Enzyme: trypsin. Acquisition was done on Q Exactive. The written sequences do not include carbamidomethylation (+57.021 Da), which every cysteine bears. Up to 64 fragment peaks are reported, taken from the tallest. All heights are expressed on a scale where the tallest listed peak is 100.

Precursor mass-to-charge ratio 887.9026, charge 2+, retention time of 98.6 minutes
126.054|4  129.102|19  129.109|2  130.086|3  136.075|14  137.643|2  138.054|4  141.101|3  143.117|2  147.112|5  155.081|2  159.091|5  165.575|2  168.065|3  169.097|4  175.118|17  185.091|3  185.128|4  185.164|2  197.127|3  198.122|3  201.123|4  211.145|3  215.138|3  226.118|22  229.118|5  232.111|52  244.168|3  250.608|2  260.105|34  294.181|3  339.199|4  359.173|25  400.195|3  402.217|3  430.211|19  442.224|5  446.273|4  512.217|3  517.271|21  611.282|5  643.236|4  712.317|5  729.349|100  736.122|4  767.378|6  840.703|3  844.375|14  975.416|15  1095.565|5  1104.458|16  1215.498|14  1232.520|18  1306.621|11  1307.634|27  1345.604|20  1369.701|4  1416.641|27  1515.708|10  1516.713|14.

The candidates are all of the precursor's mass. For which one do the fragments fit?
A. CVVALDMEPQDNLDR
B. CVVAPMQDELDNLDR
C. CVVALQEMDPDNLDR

C; CVVALQEMDPDNLDR. A count of matched b and y ions gives 9 for A, 8 for B and 13 for C.

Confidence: 0.90
Labelled peaks: y1 (175.118), y4 (517.271), y6 (729.349), y7 (844.375), y8 (975.416), y9 (1104.458), y10 (1232.520), y11 (1345.604), y12 (1416.641), y13 (1515.708), b2 (260.105), b3 (359.173), b4 (430.211), y6-17 (712.317), y10-17 (1215.498), a2 (232.111), a4 (402.217), int. AL (185.128), int. LD-28 (201.123), int. LD (229.118), int. ALQE (442.224), y13+i (1516.713)